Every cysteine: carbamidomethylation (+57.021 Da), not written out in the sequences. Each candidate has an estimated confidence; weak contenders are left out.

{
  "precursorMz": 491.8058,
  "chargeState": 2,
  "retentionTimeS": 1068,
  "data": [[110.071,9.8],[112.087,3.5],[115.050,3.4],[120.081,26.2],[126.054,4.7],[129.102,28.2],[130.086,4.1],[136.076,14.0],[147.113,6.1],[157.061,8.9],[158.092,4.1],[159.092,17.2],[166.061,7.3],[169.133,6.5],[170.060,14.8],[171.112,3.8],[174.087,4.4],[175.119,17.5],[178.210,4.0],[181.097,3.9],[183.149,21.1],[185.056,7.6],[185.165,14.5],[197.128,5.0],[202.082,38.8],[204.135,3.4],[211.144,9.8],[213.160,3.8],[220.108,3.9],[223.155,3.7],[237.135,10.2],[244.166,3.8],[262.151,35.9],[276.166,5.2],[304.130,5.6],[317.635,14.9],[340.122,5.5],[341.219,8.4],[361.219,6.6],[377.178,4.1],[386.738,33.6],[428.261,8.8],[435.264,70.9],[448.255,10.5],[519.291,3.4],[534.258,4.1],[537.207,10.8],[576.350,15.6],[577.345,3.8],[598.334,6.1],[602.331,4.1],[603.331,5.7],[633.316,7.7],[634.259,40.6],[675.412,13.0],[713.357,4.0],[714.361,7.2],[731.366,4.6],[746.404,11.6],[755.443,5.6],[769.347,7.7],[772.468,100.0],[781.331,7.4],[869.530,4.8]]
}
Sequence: LPPVKSVSR
How sure: 99%
Runners-up: nothing close
Modifications: none
Formula: C44H79N13O12
Calculated mass: 981.5971 Da
Precursor mass error: -0.1 ppm
Matched intensity: 45%
Bond coverage: 8 of 8
Measured neutral mass: 981.597 Da
Fragment annotation: 112.087 (R-NH3 immonium), 158.092 (y_1-NH3), 169.133 (internal-PV-CO), 175.119 (y_1), 183.149 (a_2), 197.128 (internal-PV), 211.144 (b_2), 262.151 (y_2), 361.219 (y_3), 386.738 (y_7++), 435.264 (y_8++), 448.255 (y_4), 576.350 (y_5), 675.412 (y_6), 755.443 (y_7-NH3), 772.468 (y_7)

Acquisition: The sample: run type: standard. The spectra were recorded with HCD fragmentation. The peptides are synthetic standards.